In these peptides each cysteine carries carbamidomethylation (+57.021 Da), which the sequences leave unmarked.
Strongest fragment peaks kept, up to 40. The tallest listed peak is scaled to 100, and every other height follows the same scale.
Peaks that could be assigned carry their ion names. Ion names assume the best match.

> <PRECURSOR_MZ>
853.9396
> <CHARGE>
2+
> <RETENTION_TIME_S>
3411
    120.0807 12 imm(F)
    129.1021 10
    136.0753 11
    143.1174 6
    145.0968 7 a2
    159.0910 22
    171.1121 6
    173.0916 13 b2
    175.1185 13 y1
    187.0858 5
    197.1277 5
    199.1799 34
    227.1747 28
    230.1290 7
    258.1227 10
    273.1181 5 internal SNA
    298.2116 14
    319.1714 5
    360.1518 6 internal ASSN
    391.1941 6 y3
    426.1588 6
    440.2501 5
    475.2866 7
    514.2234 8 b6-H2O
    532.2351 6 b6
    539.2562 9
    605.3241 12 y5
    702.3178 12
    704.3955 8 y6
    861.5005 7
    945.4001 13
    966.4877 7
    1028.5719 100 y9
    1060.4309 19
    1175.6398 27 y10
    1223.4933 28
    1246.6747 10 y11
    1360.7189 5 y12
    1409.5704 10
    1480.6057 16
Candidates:
1. TASSNAFPNLVTLSER, confident, 99%
Mods: none | Mass error: +0.7 ppm | Backbone bonds with an ion: 9 of 15 | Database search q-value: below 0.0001 | Organism: Phaeodactylum tricornutum

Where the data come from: The biological material was derived from Phaeodactylum tricornutum. Cells grown in Mf medium, then 3 days iron-deficient ± 1 µM Ga(III)-DFCH; sonication with digitonin, acetone precipitation, trypsin digestion, ZipTip desalting; nanoLC C18 50 cm, 2 h gradient, Q Exactive Plus, HCD Top20 DDA. The peptides come from proteins digested with trypsin. Source instrument: Q Exactive Plus.